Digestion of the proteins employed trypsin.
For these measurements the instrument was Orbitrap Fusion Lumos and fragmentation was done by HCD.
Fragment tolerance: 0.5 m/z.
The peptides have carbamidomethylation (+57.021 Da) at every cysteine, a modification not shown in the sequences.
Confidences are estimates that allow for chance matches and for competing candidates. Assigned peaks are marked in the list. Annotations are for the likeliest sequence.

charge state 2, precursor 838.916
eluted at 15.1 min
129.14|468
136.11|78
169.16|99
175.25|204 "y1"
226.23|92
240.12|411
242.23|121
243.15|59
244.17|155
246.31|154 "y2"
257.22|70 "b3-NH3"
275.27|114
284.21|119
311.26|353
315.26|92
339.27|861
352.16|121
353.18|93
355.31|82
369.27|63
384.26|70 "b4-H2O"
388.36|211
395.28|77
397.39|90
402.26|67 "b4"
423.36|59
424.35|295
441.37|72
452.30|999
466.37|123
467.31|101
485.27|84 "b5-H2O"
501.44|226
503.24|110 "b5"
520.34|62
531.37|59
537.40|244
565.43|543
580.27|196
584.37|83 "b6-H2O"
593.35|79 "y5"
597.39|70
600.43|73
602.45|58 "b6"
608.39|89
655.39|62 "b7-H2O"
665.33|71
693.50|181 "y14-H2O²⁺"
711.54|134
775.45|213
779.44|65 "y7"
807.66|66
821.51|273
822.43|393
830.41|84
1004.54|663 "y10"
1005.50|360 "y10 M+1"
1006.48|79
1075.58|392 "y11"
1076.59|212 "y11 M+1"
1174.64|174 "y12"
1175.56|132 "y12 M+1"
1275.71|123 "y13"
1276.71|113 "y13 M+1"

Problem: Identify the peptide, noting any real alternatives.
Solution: GTDKTVAPAGGEAFEAR (secure)

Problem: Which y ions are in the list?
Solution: y1, y2, y5, y7, y10, y11, y12 and y13.

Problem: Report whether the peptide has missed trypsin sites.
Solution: Count: 1. Location: after K4.